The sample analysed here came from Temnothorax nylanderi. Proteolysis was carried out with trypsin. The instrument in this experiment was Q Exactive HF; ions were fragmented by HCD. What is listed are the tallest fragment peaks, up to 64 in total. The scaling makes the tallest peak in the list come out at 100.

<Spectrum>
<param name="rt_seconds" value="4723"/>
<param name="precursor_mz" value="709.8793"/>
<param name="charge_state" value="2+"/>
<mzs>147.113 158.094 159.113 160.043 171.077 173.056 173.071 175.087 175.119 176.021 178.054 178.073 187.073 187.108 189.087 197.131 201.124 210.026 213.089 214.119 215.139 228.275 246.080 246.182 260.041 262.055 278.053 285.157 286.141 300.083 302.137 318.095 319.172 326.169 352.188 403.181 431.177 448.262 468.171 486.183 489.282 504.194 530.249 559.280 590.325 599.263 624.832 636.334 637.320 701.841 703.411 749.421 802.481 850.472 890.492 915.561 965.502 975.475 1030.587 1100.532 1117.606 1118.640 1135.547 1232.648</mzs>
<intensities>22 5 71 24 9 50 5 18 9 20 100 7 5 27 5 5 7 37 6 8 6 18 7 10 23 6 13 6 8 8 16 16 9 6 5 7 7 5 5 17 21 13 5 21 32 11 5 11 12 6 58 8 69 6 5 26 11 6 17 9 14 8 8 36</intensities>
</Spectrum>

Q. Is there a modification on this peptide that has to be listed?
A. No modification to report.

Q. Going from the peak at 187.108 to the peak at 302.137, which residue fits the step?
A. The spacing of 115.029 matches aspartate (D), whose residue mass is 115.027.

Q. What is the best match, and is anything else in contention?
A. {"SVDSDIVITGISGR": "almost certain"}

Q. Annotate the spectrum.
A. 159.113 [a2] | 802.481 [y8] | 703.411 [y7] | 1232.648 [y12] | 590.325 [y6] | 187.108 [b2] | 915.561 [y9] | 489.282 [y5] | 486.183 [b5-H2O] | 1030.587 [y10] | 302.137 [b3] | 318.095 [internal DSD] | 504.194 [b5] | 599.263 [b6-H2O] | 175.119 [y1] | 319.172 [y3] | 300.083 [internal DSD-H2O] | 431.177 [internal DSDI] | 201.124 [internal IS] | 215.139 [internal IT] | 158.094 [y1-NH3]

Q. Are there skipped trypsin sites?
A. There are none.

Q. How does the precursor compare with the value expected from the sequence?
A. m/z calculated: 709.8779. Resulting error: +2.0 ppm.

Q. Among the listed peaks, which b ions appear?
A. b2, b3 and b5.

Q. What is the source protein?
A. Fatty acid synthase (LOC112456262, A0A6J1PYK4, Temnothorax curvispinosus), residues 25 to 38; the same sequence is also encoded elsewhere (other genes: 1).